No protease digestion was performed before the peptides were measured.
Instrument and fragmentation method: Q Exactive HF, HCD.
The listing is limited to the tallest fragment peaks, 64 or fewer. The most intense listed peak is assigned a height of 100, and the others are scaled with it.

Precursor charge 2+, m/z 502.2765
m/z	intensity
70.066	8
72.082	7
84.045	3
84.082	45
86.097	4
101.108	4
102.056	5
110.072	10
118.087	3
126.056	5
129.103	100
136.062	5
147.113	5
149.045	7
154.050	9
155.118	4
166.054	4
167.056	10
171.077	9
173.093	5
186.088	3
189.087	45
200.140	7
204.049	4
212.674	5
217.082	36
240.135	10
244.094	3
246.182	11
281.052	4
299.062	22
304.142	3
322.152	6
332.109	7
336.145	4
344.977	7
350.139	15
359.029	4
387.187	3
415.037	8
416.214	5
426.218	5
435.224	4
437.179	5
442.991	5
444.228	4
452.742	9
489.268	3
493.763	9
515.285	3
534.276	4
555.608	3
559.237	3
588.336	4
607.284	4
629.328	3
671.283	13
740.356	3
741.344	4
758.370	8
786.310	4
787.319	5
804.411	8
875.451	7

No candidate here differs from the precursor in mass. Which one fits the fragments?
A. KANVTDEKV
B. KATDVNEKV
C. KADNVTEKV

B

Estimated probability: 99%
Assigned peaks: 72.08 is imm. V, 84.05 is imm. E-H2O, 84.08 is imm. K-NH3, 101.11 is a1, 102.06 is imm. E, 118.09 is y1, 200.14 is b2, 246.18 is y2, 416.21 is b4, 435.22 is b8-NH3++, 489.27 is y4, 493.76 is parent-NH3++, 515.29 is b5, 588.34 is y5, 629.33 is b6, 740.36 is b7-H2O, 741.34 is b7-NH3, 758.37 is b7, 804.41 is y7, 875.45 is y8
Further peaks fit a co-eluting peptide: SEDPSHPSM(ox) [z=2] - 166.05 is y1, 217.08 is b2, 332.11 is b3, 350.14 is y3, 671.28 is y6, 786.31 is y7